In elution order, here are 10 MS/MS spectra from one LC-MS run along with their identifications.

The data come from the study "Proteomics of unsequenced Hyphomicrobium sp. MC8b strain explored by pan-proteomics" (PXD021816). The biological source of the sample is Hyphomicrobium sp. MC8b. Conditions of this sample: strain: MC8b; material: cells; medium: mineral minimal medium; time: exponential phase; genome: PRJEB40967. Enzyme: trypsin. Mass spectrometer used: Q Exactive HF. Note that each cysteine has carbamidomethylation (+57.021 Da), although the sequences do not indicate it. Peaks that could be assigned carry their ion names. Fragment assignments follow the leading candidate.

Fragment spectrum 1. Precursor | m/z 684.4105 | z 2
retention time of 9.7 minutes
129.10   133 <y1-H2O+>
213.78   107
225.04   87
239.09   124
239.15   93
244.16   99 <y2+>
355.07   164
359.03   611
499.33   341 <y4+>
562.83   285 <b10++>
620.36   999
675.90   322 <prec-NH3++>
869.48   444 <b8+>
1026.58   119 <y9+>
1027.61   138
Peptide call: GKRGEVIEVRPK
ID confidence: 90%
Other candidates: none
Protein match: Large ribosomal subunit protein uL24 (rplX, N0B5A9)

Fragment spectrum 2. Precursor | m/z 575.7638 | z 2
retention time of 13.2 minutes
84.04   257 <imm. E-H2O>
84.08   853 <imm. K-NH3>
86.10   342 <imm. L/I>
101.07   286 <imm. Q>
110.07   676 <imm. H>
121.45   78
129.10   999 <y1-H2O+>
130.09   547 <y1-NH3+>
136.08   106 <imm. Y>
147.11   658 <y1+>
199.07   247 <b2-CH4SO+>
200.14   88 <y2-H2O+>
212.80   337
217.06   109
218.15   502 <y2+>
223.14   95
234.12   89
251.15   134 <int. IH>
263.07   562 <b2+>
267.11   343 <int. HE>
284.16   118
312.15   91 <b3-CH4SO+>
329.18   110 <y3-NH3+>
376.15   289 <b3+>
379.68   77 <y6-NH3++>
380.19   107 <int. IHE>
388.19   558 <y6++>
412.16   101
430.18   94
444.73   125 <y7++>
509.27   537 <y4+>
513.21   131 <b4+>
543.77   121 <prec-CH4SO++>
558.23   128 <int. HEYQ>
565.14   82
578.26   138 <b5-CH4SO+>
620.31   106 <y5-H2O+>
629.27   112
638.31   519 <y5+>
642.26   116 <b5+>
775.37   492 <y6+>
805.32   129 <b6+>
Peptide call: M(ox)DIHEYQAK
ID confidence: 99%
Other candidates: none

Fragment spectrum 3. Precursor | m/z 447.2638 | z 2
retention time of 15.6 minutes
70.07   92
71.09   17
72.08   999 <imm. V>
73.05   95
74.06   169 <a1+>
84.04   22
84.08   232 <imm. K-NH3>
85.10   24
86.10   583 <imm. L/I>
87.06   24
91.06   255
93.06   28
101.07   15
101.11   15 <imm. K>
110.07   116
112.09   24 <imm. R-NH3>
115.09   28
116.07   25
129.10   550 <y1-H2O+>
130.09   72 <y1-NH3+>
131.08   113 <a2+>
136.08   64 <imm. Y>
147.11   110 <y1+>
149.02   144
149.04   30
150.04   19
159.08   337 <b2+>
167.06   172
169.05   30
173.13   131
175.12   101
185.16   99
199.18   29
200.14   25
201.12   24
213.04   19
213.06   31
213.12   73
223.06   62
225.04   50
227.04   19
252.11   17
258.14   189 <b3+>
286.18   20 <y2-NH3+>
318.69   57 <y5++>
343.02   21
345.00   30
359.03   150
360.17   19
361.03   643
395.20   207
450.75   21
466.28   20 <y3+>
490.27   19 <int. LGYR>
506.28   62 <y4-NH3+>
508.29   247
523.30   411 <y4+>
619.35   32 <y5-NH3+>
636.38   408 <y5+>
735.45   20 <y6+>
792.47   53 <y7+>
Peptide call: TGVLGYRK
ID confidence: 99%
Other candidates: none
Protein match: Uncharacterized protein (HYPDE_39833, N0BHK8)

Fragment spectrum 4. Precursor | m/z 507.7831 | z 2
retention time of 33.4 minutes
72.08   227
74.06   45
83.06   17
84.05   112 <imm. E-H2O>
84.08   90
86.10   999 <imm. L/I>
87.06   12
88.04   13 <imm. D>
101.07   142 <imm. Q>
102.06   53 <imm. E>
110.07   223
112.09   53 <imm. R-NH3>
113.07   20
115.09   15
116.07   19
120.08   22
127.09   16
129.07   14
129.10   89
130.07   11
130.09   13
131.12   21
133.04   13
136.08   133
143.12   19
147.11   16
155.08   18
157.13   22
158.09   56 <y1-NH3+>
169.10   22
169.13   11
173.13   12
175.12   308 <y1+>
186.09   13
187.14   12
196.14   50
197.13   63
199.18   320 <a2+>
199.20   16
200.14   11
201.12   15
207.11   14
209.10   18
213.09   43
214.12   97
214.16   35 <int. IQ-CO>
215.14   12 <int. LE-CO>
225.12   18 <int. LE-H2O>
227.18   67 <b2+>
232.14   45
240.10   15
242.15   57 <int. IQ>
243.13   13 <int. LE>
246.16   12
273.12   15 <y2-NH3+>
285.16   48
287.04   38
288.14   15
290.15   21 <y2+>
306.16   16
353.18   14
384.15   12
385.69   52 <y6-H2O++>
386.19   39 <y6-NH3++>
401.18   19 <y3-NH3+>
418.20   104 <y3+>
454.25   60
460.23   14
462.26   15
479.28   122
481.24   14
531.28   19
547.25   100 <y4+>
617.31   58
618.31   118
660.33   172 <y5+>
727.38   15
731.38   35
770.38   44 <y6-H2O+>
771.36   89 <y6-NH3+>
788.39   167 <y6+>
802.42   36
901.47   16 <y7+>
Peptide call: IIQLEQDR
ID confidence: 99%
Other candidates: none
Protein match: Outer membrane protein assembly factor BamA (bamA, A0A1I7NFZ1)

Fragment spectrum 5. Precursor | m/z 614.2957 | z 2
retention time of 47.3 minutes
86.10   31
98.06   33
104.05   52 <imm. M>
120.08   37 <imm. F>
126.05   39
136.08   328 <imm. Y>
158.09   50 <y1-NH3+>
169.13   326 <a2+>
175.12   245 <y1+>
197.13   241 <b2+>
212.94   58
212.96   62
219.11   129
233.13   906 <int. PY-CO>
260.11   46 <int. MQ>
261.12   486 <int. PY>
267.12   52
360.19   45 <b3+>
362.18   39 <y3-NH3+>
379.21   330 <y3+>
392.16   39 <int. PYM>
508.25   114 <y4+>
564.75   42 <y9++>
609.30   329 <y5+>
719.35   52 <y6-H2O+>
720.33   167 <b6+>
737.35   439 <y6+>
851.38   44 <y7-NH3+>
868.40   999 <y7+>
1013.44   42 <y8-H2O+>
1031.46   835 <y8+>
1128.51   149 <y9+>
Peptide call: VPYMQTEGFR
ID confidence: 99%
Other candidates: none
Protein match: Peptidase M75, Imelysin (HYPDE_24038, N0B0S2)

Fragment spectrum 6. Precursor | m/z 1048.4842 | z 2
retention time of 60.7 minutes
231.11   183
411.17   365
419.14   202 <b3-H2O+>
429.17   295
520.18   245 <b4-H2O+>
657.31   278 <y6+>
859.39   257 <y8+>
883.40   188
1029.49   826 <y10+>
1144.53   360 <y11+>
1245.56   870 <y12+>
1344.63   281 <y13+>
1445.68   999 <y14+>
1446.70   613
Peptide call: EFCTITVTDGIAMGHQGMK
ID confidence: 90%
Other candidates: none

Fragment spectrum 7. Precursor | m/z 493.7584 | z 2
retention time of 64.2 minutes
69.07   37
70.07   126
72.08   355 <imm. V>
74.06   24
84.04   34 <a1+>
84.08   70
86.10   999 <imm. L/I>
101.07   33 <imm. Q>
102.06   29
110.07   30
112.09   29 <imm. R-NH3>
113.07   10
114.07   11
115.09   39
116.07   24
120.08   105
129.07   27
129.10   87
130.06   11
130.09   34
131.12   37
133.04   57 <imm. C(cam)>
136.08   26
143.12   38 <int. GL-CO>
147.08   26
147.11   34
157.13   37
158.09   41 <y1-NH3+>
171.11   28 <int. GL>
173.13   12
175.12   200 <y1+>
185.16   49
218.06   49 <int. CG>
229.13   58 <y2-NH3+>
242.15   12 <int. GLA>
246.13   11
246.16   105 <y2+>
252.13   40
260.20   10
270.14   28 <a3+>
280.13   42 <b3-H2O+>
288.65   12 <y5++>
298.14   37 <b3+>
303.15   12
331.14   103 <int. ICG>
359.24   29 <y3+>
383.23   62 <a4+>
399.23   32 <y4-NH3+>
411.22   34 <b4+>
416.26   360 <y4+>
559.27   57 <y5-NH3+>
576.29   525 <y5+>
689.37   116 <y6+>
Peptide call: (pyro)-QSVICGLAR
ID confidence: 99%
Other candidates: none
Protein match: 2-isopropylmalate synthase (leuA, A0A1I7N3Z1)

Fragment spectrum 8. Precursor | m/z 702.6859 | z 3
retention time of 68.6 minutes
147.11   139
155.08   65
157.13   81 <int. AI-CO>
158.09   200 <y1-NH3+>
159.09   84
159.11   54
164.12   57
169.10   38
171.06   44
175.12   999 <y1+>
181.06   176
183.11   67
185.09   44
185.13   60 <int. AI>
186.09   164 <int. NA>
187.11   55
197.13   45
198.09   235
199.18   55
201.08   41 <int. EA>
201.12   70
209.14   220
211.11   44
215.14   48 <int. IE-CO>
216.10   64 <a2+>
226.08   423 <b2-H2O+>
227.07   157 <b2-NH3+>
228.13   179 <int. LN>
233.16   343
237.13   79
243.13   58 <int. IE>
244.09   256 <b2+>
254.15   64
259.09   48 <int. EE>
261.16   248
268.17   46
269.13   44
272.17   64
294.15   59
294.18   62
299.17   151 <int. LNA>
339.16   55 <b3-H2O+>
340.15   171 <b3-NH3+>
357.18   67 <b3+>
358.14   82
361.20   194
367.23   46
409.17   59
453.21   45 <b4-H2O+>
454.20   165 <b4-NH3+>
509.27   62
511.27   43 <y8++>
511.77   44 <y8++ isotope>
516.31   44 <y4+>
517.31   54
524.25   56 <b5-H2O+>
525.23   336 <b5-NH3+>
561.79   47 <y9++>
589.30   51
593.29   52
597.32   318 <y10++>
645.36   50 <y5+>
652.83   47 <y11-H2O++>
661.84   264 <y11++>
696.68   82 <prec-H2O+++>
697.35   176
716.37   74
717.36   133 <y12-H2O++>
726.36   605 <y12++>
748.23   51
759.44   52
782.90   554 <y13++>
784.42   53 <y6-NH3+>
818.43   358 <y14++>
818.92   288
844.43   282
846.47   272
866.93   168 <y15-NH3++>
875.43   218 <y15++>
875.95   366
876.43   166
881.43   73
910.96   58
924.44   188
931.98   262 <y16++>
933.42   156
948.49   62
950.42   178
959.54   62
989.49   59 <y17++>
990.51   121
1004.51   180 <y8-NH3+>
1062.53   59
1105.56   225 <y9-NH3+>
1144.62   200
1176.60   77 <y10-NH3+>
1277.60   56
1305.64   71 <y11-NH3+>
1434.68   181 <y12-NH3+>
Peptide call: QDLNAIEEATGYRELVER
ID confidence: 99%
Other candidates: none
Protein match: ParB-like partition protein (HYPDE_39778, N0B7L0)

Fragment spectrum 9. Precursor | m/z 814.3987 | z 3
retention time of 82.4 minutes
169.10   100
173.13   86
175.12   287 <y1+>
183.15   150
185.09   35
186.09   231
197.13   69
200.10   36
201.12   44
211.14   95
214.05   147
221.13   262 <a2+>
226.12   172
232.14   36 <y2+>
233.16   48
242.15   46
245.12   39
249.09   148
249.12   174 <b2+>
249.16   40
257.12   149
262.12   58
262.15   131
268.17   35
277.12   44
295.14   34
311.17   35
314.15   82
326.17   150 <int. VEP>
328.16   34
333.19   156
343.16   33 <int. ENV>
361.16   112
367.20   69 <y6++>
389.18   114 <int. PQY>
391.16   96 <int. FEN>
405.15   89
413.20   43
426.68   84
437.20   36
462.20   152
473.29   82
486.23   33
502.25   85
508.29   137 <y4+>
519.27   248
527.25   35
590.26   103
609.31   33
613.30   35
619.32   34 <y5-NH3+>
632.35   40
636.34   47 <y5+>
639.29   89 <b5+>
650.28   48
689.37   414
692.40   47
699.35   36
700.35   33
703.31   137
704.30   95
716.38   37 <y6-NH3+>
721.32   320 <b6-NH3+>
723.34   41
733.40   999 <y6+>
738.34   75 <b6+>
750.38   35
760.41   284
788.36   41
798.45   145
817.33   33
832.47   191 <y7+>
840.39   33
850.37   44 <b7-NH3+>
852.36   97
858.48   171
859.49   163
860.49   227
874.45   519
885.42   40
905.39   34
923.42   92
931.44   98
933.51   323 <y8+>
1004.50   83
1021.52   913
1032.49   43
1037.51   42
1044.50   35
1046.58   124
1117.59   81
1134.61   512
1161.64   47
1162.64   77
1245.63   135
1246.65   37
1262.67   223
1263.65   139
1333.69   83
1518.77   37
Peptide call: TFFENVEPIDANMTVPQYLGR
ID confidence: 99%
Other candidates: none
Protein match: Replicative DNA helicase (SAMN04488557_3983, A0A1I7NWA2)

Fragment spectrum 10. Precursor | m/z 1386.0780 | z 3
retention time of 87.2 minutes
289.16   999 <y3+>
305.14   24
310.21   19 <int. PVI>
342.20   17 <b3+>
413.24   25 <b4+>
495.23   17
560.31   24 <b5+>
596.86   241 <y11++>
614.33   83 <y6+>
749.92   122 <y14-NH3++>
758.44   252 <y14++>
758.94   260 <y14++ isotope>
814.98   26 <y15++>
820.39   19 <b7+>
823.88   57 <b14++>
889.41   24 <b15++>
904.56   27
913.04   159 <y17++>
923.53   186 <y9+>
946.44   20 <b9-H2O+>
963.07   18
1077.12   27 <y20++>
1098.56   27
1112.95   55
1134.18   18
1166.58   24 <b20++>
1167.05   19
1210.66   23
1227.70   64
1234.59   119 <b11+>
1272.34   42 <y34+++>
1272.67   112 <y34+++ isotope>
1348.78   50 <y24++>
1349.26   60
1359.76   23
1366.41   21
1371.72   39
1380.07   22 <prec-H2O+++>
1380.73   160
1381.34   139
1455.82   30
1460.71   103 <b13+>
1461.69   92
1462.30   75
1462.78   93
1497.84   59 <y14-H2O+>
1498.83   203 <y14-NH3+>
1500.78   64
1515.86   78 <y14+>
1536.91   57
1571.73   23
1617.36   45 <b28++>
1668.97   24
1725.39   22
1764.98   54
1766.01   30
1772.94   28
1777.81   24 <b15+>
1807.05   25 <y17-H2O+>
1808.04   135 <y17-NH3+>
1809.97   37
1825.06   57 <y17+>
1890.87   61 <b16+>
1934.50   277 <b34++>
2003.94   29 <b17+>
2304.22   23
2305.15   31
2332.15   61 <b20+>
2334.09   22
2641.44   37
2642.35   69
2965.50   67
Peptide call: VIEAFMESGNRPEWMILTQVPVIPPELRPLVPLDGGR
ID confidence: 90%
Other candidates: none